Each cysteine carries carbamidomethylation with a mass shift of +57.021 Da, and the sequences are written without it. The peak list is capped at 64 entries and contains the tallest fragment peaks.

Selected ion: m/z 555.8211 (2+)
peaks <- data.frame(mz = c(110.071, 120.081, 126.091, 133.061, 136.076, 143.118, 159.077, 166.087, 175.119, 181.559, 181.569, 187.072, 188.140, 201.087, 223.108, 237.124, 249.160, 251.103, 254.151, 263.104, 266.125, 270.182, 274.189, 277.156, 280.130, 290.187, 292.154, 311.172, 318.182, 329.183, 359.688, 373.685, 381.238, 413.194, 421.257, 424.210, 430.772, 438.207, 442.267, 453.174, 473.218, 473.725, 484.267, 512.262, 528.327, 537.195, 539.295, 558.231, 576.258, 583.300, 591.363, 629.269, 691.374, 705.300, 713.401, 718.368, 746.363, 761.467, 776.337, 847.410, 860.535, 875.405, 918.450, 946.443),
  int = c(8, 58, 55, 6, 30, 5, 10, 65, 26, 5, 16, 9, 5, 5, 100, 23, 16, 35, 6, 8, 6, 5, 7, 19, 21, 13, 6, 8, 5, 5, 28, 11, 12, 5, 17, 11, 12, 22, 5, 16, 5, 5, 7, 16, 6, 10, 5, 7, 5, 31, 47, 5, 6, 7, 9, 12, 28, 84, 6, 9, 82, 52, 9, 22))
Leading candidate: SYVK[Acetyl]K[Acetyl]FVR - 0.90
Modified residues: acetylation on K4 and acetylation on K5
Formula: C53H83N13O13
Monoisotopic mass: 1109.6233 Da
Error: +3.9 ppm
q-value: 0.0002
Source protein: Protein disulfide-isomerase MPD1 (MPD1, Q12404)
Protein's organism: Saccharomyces cerevisiae
Measured neutral mass: 1109.628 Da
Residues whose order the peaks leave open: S1-Y2
Labelled peaks:
  223.108 a2
  761.467 y5
  860.535 y6
  120.081 F immonium
  126.091 K(ac)-17 immonium
  591.363 y4
  251.103 b2
  136.076 Y immonium
  175.119 y1
  421.257 y3
  290.187 internal K[Acetyl]F-28
  381.238 y5(2+)
  430.772 y6(2+)
  274.189 y2
  318.182 internal K[Acetyl]F
  270.182 internal VK[Acetyl]
  143.118 K(ac) immonium

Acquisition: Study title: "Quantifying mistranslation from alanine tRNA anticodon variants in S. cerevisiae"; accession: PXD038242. Derived from Saccharomyces cerevisiae. Experimental condition: material: cells; medium: medium lacking leucine and uracil. Proteolysis: trypsin. Fragment spectra were generated by HCD and measured on Orbitrap Eclipse.